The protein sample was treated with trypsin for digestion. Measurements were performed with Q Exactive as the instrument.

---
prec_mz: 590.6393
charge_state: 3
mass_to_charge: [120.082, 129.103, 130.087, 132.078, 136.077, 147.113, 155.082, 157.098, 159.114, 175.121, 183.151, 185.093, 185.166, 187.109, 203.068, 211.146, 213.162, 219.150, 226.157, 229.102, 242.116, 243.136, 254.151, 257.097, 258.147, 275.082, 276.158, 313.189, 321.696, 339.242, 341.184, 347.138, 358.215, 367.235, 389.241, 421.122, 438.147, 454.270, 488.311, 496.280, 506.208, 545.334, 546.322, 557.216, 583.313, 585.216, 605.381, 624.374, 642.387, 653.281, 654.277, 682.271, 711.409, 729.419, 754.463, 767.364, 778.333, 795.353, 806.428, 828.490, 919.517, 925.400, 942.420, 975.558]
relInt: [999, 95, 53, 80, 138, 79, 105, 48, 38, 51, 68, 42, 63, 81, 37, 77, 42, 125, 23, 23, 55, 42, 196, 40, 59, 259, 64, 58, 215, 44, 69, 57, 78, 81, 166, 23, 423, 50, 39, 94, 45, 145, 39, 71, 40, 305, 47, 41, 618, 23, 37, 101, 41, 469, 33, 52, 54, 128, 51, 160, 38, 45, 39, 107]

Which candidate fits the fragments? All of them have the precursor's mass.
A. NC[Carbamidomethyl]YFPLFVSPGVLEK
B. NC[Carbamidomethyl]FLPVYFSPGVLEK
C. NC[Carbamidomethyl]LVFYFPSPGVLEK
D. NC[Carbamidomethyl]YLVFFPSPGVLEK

The answer is A.

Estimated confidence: 99%
Fragment assignments: 120.082 F immonium, 129.103 y1-H2O+, 130.087 y1-NH3+, 136.077 Y immonium, 147.113 y1+, 155.082 int PG, 157.098 int GV, 159.114 int VS-CO, 183.151 int PL-CO, 185.093 int SP, 185.166 int VL-CO, 187.109 int VS, 211.146 int PL, 213.162 int VL, 242.116 int SPG, 243.136 int LE, 254.151 int PGV, 258.147 y2-H2O+, 275.082 b2+, 276.158 y2+, 321.696 y6++, 341.184 int VSPG, 358.215 int FPL, 367.235 int PGVL, 389.241 y3+, 421.122 b3-NH3+, 438.147 b3+, 488.311 y4+, 496.280 int PGVLE, 545.334 y5+, 585.216 b4+, 624.374 y6-H2O+, 642.387 y6+, 654.277 a5+, 682.271 b5+, 711.409 y7-H2O+, 729.419 y7+, 767.364 a6+, 778.333 b6-NH3+, 795.353 b6+, 828.490 y8+, 925.400 b7-NH3+, 942.420 b7+, 975.558 y9+